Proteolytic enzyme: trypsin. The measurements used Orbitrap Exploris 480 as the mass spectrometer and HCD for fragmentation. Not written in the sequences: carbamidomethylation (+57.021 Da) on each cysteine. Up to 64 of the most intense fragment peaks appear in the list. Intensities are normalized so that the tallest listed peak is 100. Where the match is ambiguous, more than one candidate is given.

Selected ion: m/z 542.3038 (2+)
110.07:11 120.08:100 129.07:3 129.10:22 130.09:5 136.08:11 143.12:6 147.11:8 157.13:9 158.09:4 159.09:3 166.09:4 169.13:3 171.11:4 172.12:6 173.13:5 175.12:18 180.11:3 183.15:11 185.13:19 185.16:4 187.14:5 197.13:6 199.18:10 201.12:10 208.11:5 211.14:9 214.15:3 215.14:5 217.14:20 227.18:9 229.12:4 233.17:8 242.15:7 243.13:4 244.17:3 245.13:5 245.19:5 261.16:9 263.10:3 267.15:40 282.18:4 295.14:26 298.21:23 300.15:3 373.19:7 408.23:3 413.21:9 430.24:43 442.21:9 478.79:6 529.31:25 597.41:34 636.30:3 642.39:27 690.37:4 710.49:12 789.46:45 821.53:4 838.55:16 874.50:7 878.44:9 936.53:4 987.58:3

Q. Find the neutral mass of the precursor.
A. A neutral mass of 1082.593 Da follows from (m/z − 1.00728) × 2.

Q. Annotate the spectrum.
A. y1 +R at 175.12, y4 +PTG at 430.24, y5 +V at 529.31, y6 +L at 642.39, y7 +F at 789.46, y8 +F at 936.53, b2 +FF at 295.14, b3 +F at 442.21, y1-NH3 at 158.09, y4-NH3 at 413.21, a2 at 267.15, int VP-CO at 169.13, int VP at 197.13, int FL-CO at 233.17, int FL at 261.16, int FFL at 408.23, Imm-F at 120.08

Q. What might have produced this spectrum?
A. FFFLVPTGR [99%]

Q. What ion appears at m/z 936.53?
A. m/z 936.53 represents y8, namely the last 8 residues (FFLVPTGR), charge 1+.

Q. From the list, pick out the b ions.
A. b2 and b3.

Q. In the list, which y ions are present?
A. y1, y4, y5, y6, y7 and y8.